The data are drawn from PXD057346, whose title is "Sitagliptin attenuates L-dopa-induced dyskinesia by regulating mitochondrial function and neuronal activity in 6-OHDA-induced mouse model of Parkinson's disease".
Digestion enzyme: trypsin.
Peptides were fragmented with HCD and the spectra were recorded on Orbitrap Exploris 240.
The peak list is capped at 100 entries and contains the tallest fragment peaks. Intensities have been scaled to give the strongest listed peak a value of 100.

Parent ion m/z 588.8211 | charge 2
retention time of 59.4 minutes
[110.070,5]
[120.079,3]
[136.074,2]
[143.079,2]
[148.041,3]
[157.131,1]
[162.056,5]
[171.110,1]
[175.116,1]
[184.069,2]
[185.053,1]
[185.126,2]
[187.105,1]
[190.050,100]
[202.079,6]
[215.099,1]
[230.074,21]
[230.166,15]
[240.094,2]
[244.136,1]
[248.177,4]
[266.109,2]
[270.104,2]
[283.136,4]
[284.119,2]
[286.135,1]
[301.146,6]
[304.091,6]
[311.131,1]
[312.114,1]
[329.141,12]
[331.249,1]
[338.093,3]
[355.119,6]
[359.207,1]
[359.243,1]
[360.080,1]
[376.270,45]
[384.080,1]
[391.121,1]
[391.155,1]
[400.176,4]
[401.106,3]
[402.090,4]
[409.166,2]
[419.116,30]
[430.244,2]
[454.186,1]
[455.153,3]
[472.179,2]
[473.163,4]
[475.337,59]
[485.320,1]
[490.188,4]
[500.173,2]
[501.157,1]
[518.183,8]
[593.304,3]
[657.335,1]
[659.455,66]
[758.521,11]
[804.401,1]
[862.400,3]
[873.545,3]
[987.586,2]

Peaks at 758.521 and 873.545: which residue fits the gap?
The observed gap, 115.024, agrees with the residue mass of aspartate (D), 115.027.

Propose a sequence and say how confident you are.
[Acetyl]-M[Oxidation]NDVAIVK[TMT6plex], 0.99

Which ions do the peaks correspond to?
y1 (376.270), y2 (475.337), y4 (659.455), y5 (758.521), y6 (873.545), y7 (987.586), b1 (190.050), b2 (304.091), b3 (419.116), b4 (518.183), y1-NH3 (359.243), b2-CH4SO (240.094), b3-CH4SO (355.119), b3-H2O (401.106), b3-NH3 (402.090), b4-CH4SO (454.186), b4-H2O (500.173), b4-NH3 (501.157), a1 (162.056), a3 (391.121), a4 (490.188), AI-CO internal (157.131), VA internal (171.110), AI internal (185.126), DV-CO internal (187.105), ND-CO internal (202.079), DV internal (215.099), ND internal (230.074), DVA internal (286.135), NDV internal (329.141), NDVA internal (400.176), cleaved tag (230.166)

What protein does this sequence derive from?
RAC-alpha serine/threonine-protein kinase (Akt1, P31750), residues 1 to 8.

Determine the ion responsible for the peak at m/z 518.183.
m/z 518.183 is due to b4, that is, the first 4 residues (MNDV), charge 1+.

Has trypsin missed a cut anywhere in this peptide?
Count: 0.

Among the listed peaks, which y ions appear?
y1, y2, y4, y5, y6 and y7.